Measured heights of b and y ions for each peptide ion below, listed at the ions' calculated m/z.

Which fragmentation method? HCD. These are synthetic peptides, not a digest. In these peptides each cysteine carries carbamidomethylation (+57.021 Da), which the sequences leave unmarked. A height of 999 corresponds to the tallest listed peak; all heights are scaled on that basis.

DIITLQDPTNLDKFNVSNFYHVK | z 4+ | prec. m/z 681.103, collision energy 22
-----
147.113:43 (y(1)+)
229.118:939 (b(2)+)
342.202:359 (b(3)+)
383.240:17 (y(3)+)
404.211:26 (y(6)++)
443.250:198 (b(4)+)
447.727:24 (y(7)++)
546.303:18 (y(4)+)
556.334:37 (b(5)+)
609.313:63 (y(15)+++)
641.664:173 (y(16)+++)
680.006:255 (y(17)+++)
691.864:21 (y(11)++)
693.372:47 (y(5)+)
722.692:437 (y(18)+++)
749.378:50 (y(12)++)
760.387:518 (y(19)+++)
794.069:968 (y(20)+++)
799.420:32 (b(7)+)
805.920:30 (y(13)++)
807.415:42 (y(6)+)
826.076:88 (b(21)+++)
831.764:999 (y(21)+++)
862.941:64 (y(14)++)
894.447:112 (y(7)+)
913.465:26 (y(15)++)
961.992:220 (y(16)++)
1019.505:130 (y(17)++)
1083.534:80 (y(18)++)
-----

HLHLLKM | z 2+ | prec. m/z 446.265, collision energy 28
-----
150.058:180 (y(1)+)
251.150:999 (b(2)+)
278.153:500 (y(2)+)
307.692:31 (b(5)++)
321.194:24 (y(5)++)
371.740:102 (b(6)++)
388.209:314 (b(3)+)
391.237:89 (y(3)+)
501.293:556 (b(4)+)
504.321:58 (y(4)+)
614.377:478 (b(5)+)
641.380:221 (y(5)+)
742.472:21 (b(6)+)
754.464:73 (y(6)+)
-----

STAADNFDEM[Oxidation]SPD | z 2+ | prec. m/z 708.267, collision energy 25
-----
189.087:43 (b(2)+)
231.098:999 (y(2)+)
260.124:50 (b(3)+)
318.130:230 (y(3)+)
331.161:54 (b(4)+)
446.188:41 (b(5)+)
465.165:35 (y(4)+)
560.231:28 (b(6)+)
594.208:14 (y(5)+)
707.299:64 (b(7)+)
709.234:46 (y(6)+)
822.326:40 (b(8)+)
856.303:29 (y(7)+)
951.369:31 (b(9)+)
970.346:15 (y(8)+)
1085.373:19 (y(9)+)
1098.404:45 (b(10)+)
1156.410:13 (y(10)+)
1185.436:100 (b(11)+)
-----

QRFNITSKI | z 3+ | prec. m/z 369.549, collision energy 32
-----
132.102:330 (y(1)+)
224.642:18 (y(4)++)
260.197:441 (y(2)+)
273.643:45 (b(4)++)
285.167:183 (b(2)+)
330.185:26 (b(5)++)
347.229:331 (y(3)+)
432.235:224 (b(3)+)
448.277:401 (y(4)+)
488.272:33 (b(8)++)
546.278:999 (b(4)+)
561.361:35 (y(5)+)
659.362:47 (b(5)+)
847.442:27 (b(7)+)
-----

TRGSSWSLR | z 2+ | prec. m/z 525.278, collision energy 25
-----
175.119:955 (y(1)+)
258.156:287 (b(2)+)
288.203:87 (y(2)+)
375.235:85 (y(3)+)
381.680:88 (b(7)++)
402.210:71 (b(4)+)
474.754:128 (y(8)++)
489.242:75 (b(5)+)
675.321:241 (b(6)+)
762.353:393 (b(7)+)
792.400:999 (y(7)+)
875.437:755 (b(8)+)
-----

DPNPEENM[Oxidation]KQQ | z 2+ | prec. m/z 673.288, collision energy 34
-----
147.076:522 (y(1)+)
213.087:556 (b(2)+)
275.135:152 (y(2)+)
327.130:495 (b(3)+)
403.230:263 (y(3)+)
424.183:54 (b(4)+)
510.227:827 (y(8)++)
536.224:113 (b(9)++)
550.265:115 (y(4)+)
553.225:194 (b(5)+)
567.248:102 (y(9)++)
615.775:136 (y(10)++)
664.308:276 (y(5)+)
682.268:61 (b(6)+)
793.351:178 (y(6)+)
796.311:63 (b(7)+)
922.393:121 (y(7)+)
943.346:87 (b(8)+)
1019.446:999 (y(8)+)
1133.489:104 (y(9)+)
-----

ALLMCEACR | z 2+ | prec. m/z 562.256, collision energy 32
-----
175.119:942 (y(1)+)
185.128:534 (b(2)+)
298.213:280 (b(3)+)
348.134:87 (y(5)++)
406.187:140 (y(3)+)
413.654:114 (y(6)++)
470.196:58 (y(7)++)
535.229:211 (y(4)+)
695.260:999 (y(5)+)
718.326:27 (b(6)+)
826.300:979 (y(6)+)
939.385:619 (y(7)+)
-----

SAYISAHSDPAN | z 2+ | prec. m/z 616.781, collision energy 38
-----
133.061:999 (y(1)+)
159.076:296 (b(2)+)
204.098:106 (y(2)+)
301.151:313 (y(3)+)
322.140:432 (b(3)+)
416.178:42 (y(4)+)
435.224:39 (b(4)+)
503.210:10 (y(5)+)
522.256:26 (b(5)+)
640.269:111 (y(6)+)
711.306:45 (y(7)+)
730.352:61 (b(7)+)
798.338:147 (y(8)+)
817.384:36 (b(8)+)
911.422:61 (y(9)+)
932.411:244 (b(9)+)
1029.464:26 (b(10)+)
1074.485:23 (y(10)+)
1100.501:30 (b(11)+)
-----

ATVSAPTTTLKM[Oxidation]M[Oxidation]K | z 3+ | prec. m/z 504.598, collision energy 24
-----
147.113:8 (y(1)+)
173.092:159 (b(2)+)
272.160:6 (b(3)+)
294.148:3 (y(2)+)
359.193:18 (b(4)+)
430.230:3 (b(5)+)
441.184:6 (y(3)+)
442.733:6 (y(7)++)
527.282:6 (b(6)+)
536.306:2 (b(11)++)
541.783:417 (y(9)++)
569.279:17 (y(4)+)
577.301:236 (y(10)++)
620.817:999 (y(11)++)
670.352:788 (y(12)++)
682.363:9 (y(5)+)
683.341:3 (b(13)++)
720.875:50 (y(13)++)
783.410:16 (y(6)+)
884.458:13 (y(7)+)
985.506:11 (y(8)+)
1082.558:20 (y(9)+)
-----

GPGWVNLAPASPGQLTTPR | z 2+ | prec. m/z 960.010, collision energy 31
-----
175.119:59 (y(1)+)
212.103:29 (b(3)+)
398.182:71 (b(4)+)
497.251:72 (b(5)+)
795.415:59 (b(8)+)
869.484:87 (y(8)+)
956.516:88 (y(9)+)
1124.606:999 (y(11)+)
1195.643:389 (y(12)+)
1308.727:95 (y(13)+)
1422.770:340 (y(14)+)
1521.838:114 (y(15)+)
-----